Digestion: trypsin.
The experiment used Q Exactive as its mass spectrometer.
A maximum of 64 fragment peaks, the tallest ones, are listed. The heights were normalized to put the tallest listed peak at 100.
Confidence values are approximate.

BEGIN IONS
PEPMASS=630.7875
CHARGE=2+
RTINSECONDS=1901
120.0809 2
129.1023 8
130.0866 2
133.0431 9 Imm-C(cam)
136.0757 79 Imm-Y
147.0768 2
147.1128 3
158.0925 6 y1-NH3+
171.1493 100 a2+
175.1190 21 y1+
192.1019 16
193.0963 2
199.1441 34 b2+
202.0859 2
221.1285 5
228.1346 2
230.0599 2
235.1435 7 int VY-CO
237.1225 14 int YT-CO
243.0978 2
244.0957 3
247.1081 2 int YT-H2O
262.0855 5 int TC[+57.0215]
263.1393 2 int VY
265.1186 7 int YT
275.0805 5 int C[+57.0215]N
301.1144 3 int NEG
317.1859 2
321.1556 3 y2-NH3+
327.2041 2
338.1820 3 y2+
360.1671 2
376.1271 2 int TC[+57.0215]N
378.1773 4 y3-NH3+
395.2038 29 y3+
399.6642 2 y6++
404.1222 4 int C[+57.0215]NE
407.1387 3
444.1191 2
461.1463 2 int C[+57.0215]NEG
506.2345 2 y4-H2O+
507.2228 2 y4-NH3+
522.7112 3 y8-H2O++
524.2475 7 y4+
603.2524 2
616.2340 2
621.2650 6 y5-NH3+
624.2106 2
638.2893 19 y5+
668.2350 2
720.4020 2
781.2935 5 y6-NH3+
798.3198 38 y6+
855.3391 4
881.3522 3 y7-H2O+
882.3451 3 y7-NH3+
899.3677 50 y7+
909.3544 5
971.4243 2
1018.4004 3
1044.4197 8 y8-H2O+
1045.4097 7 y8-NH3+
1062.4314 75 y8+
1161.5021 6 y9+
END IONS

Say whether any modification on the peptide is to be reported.
Yes, it has carbamidomethylation on C5.

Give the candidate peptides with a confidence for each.
VVYTC[+57.0215]NEGYR 99%

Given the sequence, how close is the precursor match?
Taking 630.7875 as the calculated m/z, the error equals 0.0 ppm.

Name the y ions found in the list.
y1, y2, y3, y4, y5, y6, y7, y8 and y9.

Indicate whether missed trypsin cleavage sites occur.
No missed cleavages.

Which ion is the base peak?
Peak m/z 171.1493 -> a2+: the first 2 residues (VV), charge 1+, minus CO.